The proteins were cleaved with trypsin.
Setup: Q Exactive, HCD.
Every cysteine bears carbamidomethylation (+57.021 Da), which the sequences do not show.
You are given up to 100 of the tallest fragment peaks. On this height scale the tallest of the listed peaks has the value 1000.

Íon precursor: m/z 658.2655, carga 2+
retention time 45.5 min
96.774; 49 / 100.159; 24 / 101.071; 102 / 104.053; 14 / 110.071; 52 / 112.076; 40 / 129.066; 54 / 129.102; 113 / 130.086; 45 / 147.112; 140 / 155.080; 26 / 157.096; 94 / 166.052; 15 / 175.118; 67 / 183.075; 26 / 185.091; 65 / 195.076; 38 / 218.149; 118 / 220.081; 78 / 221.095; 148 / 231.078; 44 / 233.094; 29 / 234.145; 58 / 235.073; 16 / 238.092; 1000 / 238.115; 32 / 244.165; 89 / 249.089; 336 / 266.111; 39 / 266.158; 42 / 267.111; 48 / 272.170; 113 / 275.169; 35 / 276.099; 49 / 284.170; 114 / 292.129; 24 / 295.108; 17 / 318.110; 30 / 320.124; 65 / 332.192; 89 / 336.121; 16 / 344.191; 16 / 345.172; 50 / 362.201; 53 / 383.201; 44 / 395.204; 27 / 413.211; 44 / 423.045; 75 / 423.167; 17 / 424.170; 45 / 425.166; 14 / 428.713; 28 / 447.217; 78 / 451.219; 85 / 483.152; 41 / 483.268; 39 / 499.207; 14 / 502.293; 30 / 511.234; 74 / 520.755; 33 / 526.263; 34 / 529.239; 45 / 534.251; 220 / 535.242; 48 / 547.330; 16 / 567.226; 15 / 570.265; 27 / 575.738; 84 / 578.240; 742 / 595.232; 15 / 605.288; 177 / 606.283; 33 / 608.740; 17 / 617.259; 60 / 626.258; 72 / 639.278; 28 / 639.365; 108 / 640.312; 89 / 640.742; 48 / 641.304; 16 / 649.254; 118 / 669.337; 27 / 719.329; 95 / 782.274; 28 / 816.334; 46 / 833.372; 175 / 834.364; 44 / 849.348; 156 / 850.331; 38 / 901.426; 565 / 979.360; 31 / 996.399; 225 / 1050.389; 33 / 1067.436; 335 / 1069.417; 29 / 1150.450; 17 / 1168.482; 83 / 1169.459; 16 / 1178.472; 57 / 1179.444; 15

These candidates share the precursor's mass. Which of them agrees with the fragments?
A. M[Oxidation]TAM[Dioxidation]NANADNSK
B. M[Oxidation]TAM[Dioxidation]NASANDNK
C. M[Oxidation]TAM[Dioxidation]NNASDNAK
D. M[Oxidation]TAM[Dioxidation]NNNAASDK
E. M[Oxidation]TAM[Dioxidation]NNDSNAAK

C - M[Oxidation]TAM[Dioxidation]NNASDNAK. Counting the matched b and y ions gives 12 for A, 9 for B, 15 for C, 10 for D and 11 for E.

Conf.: 90%
What each peak is: b2 at 249.089, y10 at 1067.436, y9 at 996.399, y5 at 534.251, y6 at 605.288, y8 at 833.372, a2 at 221.095, y1 at 147.112, precursor-H2O++ at 649.254, y2 at 218.149, y1-H2O at 129.102, y7 at 719.329, y3 at 332.192, y11-H2O++ at 575.738, y11 at 1168.482, y4 at 447.217, b3 at 320.124, b2-CH4SO at 185.091, y1-NH3 at 130.086, b2-H2O at 231.078, b4 at 483.152, internal-TAM[Dioxidation]-H2O at 318.110, b7 at 782.274, a3 at 292.129, internal-TAM[Dioxidation] at 336.121, imm(M) at 104.053